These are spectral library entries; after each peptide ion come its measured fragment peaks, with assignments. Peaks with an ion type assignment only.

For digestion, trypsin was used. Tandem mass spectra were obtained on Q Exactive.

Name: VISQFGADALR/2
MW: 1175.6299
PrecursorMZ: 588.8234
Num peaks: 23
101.071 6 Q immonium
112.086 4 R-NH3 immonium
120.081 22 F immonium
129.067 2 int. GA
158.092 4 y1-NH3
175.119 25 y1
185.165 71 a2
201.125 2 int. IS
213.160 22 b2
216.098 24 int. SQ
271.176 4 y2-NH3
288.203 2 y2
300.192 2 b3
359.241 28 y3
363.168 4 int. SQF
430.223 3 y8-H2O^2
457.240 2 y4-NH3
545.303 4 y5
602.325 44 y6
749.395 52 y7
860.433 5 y8-NH3
877.445 4 y8
964.484 100 y9
Est. probability: 99%

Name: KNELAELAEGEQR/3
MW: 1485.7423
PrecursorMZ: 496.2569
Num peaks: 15
102.055 60 E immonium
157.132 8 int. LA-CO
173.093 9 int. AE-CO
175.120 49 y1
185.130 8 int. LA
187.072 6 int. EG
201.088 16 int. AE
286.151 12 y2-NH3
303.178 45 y2
468.245 9 b4-NH3
489.242 100 y4
556.310 13 b5
618.287 90 y5
685.350 45 b6
689.321 77 y6
Est. probability: 99%

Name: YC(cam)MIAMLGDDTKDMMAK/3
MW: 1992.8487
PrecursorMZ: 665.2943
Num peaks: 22
104.054 43 M immonium
129.103 27 y1-H2O
130.087 16 y1-NH3
133.044 6 C(cam) immonium
136.076 100 Y immonium
147.113 18 y1
201.124 65 y2-NH3
218.151 8 y2
296.109 2 a2
302.154 3 int. MLG
316.170 15 int. MIA
324.102 19 b2
349.191 4 y3
405.161 3 int. C(cam)MI
480.230 3 y4
556.239 2 y10^2
595.258 5 y5
612.780 2 y11^2
723.355 2 y6
824.398 7 y7
1111.485 11 y10
1224.554 7 y11
Est. probability: 99%